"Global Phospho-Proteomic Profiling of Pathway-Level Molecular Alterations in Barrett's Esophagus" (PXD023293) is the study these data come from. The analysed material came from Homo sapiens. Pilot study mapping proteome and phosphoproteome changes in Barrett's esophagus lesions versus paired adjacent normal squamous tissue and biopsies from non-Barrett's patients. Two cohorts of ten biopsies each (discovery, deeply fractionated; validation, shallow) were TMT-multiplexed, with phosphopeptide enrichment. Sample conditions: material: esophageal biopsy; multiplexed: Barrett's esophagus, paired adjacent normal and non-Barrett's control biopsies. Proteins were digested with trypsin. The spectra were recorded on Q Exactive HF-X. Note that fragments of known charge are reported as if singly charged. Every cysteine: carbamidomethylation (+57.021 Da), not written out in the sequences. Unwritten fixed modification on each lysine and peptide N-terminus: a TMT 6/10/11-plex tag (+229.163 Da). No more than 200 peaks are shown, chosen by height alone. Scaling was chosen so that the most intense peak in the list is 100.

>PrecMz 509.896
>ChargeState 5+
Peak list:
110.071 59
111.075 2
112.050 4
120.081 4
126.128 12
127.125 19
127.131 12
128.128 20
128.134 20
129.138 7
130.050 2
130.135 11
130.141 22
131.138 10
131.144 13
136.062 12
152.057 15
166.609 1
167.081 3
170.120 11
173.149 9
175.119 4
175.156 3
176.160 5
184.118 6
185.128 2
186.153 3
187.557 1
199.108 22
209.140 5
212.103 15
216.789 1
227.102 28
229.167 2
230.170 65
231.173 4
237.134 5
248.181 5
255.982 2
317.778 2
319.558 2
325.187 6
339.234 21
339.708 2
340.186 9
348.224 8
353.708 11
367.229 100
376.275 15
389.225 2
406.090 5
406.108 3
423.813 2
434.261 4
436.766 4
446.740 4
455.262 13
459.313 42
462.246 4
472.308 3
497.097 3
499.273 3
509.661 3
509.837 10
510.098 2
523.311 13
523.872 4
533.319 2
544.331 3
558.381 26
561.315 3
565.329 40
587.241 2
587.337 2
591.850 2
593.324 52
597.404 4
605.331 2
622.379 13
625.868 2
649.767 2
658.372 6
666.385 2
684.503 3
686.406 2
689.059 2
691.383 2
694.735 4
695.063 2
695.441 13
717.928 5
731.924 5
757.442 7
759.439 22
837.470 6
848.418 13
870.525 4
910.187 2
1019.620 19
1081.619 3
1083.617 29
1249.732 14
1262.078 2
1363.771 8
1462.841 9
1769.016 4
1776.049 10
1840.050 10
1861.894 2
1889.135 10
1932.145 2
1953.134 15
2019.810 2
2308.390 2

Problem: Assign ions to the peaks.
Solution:
y1 376.28
y2 523.31
y3 622.38
y4 759.44
y5++ 436.77
y7 1083.62
y8++ 591.85
y11 1769.02
y12 1840.05
y13 1953.13
y14+++ 694.74
b1 367.23
b1++ 184.12
b3 593.32
b4++ 353.71
b5++ 389.23
b6++ 446.74
b7 1249.73
b8 1363.77
b8+++ 455.26
b9 1462.84
b9++ 731.92
b11++ 837.47
y2-CH4SO 459.31
y3-CH4SO 558.38
y4-CH4SO 695.44
y7-CH4SO 1019.62
y12-CH4SO 1776.05
y13-CH4SO 1889.14
a1 339.23
a3 565.33
precursor-CH4SO^5 497.10
int(LA) 185.13
int(PE-CO) 199.11
int(HV-CO) 209.14
int(PN) 212.10
int(PE) 227.10
int(HV) 237.13
int(PNL) 325.19
int(PEL) 340.19
int(PNLH) 462.25
int(KN) 472.31
int(ADK) 544.33
int(PNLHV) 561.32
int(DKN) 587.34
int(ADKN) 658.37
int(DKNV) 686.41
immonium H 110.07
whole tag 230.17
reporter 126.13
reporter 127.13
reporter 127.13
reporter 128.13
reporter 128.13
reporter 129.14
reporter 130.14
reporter 130.14
reporter 131.14
reporter 131.14
immonium H 13C 111.08
whole tag 13C 231.17
y14+++ 13C 695.06

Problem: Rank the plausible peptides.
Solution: HPELADKNVPNLHVM[+15.9949]K (prob. 99%)

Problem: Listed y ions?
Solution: y1, y2, y3, y4, y5, y7, y8, y11, y12, y13 and y14.

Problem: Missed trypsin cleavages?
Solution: Cleavage was missed after K7, for a total of 1.

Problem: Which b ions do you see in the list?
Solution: b1, b3, b4, b5, b6, b7, b8, b9 and b11.

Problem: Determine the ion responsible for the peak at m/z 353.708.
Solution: Assignment for m/z 353.708: b4++, i.e. the first 4 residues (HPEL), charge 2+.